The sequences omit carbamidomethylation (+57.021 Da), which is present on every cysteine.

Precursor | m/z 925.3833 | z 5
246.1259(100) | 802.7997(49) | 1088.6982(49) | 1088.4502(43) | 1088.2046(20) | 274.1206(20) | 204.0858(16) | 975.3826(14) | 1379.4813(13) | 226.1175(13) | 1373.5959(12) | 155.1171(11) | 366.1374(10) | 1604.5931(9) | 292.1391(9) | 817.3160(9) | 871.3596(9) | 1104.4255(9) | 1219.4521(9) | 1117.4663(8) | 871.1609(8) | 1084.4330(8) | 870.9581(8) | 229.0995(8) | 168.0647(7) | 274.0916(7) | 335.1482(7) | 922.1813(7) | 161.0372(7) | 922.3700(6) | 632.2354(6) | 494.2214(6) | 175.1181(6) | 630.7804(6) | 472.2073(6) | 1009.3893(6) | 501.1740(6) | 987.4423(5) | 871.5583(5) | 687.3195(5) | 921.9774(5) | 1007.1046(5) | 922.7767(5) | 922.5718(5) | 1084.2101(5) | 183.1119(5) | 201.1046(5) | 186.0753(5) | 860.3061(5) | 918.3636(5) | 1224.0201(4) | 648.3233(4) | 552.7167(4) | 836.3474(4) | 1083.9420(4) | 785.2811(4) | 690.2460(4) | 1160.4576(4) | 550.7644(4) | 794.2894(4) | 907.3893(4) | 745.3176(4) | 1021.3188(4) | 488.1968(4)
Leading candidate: CLPGHWGLSHDLLGCRPCDCDVGGALDPQCDEGTGQCHCR
Probability correct: 90%
Not ruled out: none close
Modifications: only the fixed ones | Formula: C185H284N62O64S7 | Monoisotopic mass: 4621.8919 Da | Matched intensity: 53% | Cleavages seen: 18 of 39 | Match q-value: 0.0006 | Order taken from the database: C1-L2, P3-D11, L13-D21, A25-L26, P28-Q29, G35-Q36
Fragment annotation: y1 at 175.1181, int. PQ at 226.1175, a2 at 246.1259, b2 at 274.1206, int. PGH at 292.1391, y2 at 335.1482, y3 at 472.2073, y8++ at 488.1968, int. DPQC at 501.1740, y9++ at 552.7167, b11++ at 630.7804, y4 at 632.2354, int. PGHWGL at 648.3233, b12++ at 687.3195, y11++ at 690.2460, y13-NH3++ at 794.2894, y13++ at 802.7997, y6 at 817.3160, b21+++ at 836.3474, y14++ at 860.3061, b24+++ at 907.3893, y7 at 918.3636, precursor-NH3^5 at 921.9774, precursor-NH3^5 M+1 at 922.1813, y8 at 975.3826, b27+++ at 1007.1046, y18++ at 1009.3893, y9 at 1104.4255, y10 at 1219.4521, y11 at 1379.4813, y13 at 1604.5931

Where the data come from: Digested with trypsin. Which fragmentation method? HCD.